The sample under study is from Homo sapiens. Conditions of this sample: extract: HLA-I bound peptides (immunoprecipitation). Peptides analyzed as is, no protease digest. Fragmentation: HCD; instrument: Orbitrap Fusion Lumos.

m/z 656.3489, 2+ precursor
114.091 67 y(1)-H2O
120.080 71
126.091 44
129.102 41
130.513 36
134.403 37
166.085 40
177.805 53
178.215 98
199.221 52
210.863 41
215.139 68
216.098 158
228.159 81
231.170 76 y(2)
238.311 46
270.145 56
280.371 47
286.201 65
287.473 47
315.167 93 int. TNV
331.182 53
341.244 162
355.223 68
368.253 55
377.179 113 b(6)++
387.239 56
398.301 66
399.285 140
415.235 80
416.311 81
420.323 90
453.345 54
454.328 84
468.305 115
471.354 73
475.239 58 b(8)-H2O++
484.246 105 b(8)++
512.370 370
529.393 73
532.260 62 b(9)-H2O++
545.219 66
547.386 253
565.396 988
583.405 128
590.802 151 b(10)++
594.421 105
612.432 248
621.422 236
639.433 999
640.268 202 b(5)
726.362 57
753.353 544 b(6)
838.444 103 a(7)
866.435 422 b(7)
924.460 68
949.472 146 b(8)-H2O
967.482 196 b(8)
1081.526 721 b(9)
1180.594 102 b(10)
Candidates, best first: {"(-17.03)-QRDEQLLTNVL": "99%"}
Modified residues: cyclisation to pyroglutamate on the N-terminus
Elemental formula: C56H94N16O20
Calculated mass: 1310.6830 Da
Precursor error: +0.2 ppm
Bond coverage: 6 of 10
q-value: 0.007